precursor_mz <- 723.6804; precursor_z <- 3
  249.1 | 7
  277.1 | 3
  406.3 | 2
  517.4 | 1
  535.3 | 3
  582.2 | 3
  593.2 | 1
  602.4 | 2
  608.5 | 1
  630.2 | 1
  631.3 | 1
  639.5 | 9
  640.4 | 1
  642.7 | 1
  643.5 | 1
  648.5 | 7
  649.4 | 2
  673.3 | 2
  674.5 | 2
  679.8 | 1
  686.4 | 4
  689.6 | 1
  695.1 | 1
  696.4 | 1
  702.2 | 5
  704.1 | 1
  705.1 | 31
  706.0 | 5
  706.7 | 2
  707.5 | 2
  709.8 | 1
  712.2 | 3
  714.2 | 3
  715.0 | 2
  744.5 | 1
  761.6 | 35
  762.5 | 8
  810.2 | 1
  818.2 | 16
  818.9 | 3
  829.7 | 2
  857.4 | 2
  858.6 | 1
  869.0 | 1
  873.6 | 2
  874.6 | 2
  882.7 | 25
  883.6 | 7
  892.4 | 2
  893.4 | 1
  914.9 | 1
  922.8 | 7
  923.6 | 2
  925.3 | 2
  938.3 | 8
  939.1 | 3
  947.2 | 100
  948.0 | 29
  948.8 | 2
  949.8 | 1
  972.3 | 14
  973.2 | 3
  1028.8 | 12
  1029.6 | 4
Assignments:
- y10^2, 582.2
- y11^2, 639.5
- y12^2, 705.1
- y14^2, 818.2
- y15^2, 882.7
- y16^2, 947.2
- y17^2, 1028.8
- b2, 277.1
- b4, 535.3
- b5, 648.5
- y16-H2O^2, 938.3
- a2, 249.1
- y13^2 or b6, 761.6
- b5 13C, 649.4
Proposed sequence: LYEELLMDEEGLKDTENK (99%)
Molecular formula: C93H149N21O36S
Mass error: -0.1 ppm
Matched intensity: 63%
Cleavages seen: 8 of 17
Source protein: NDP-sugar epimerase, includes UDP-GlcNAc-inverting 4,6-dehydratase FlaA1 and capsular polysaccharide biosynthesis protein EpsC (SAMN02745229_01352, A0A1M5XVI3)

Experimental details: The sample: medium: YCFA medium. The proteins had been digested by trypsin. Fragmentation mode: CID. Fragment tolerance: 0.5 m/z.